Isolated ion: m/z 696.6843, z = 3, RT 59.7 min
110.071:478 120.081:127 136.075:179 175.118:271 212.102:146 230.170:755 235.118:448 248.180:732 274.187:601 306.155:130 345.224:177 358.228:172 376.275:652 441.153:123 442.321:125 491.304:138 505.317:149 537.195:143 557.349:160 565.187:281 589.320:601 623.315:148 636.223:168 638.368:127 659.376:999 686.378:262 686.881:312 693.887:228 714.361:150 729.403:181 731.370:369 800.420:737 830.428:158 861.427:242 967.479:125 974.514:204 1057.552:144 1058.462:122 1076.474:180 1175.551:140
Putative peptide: (tmt)-QPDGSFLM(ox)HVGGEVDVR (99%)
PTMs: a TMT 6/10/11-plex tag on the N-terminus and oxidation on M8; Chemical formula: C87[13C]4H143N24[15N]O29S; Theoretical neutral mass: 2087.0309 Da; Error: +0.1 ppm; Intensity explained: 32%; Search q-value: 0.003; Measured neutral mass: 2087.031 Da
Interpreted peaks:
imm. H 110.071
imm. F 120.081
y1 175.118
cleaved tag 230.170
y2 274.187
b1 358.228
b5 714.361
y7 731.370
y8 830.428
b6 861.427
b7 974.514
b8-CH4SO 1057.552

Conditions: The study's record names Homo sapiens and Mus musculus. Experimental condition: method: TMT isobaric labelling, high pH reversed-phase fractionation, nanoLC-MS/MS DDA; fraction: fraction 10. Cleaved with trypsin. Fragmented by HCD.